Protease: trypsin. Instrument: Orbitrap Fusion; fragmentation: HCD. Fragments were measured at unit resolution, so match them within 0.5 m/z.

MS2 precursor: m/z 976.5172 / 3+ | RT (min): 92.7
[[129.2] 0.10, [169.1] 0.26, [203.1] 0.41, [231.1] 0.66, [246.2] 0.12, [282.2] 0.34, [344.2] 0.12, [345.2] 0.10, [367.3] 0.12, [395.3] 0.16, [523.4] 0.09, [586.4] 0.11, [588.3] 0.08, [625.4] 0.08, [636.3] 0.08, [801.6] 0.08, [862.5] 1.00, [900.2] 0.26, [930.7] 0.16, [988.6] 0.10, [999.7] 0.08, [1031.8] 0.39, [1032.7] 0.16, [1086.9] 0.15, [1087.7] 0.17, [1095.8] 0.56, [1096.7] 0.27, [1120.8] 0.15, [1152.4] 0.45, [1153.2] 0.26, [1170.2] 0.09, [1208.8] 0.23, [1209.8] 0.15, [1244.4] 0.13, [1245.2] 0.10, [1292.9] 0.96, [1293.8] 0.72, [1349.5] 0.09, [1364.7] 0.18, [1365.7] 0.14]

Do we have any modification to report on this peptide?
Negative.

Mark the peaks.
  246.2 y2
  636.3 y11++
  930.7 y17++
  1031.8 y19++
  1095.8 y20++
  1152.4 y21++
  1208.8 y22++
  1244.4 y23++
  1292.9 y24++
  862.5 y24+++
  1349.5 y25++
  900.2 y25+++
  231.1 b2
  344.2 b3
  625.4 b6
  129.2 y1-H2O
  203.1 a2

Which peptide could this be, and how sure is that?
MVIPALIQSDSGDSIEVSRNVEEIVVK - 0.99

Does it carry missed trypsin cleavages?
1, after R19.

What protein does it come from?
HEAT repeat-containing protein 1 (HEATR1, Q9H583), residues 1352 to 1378.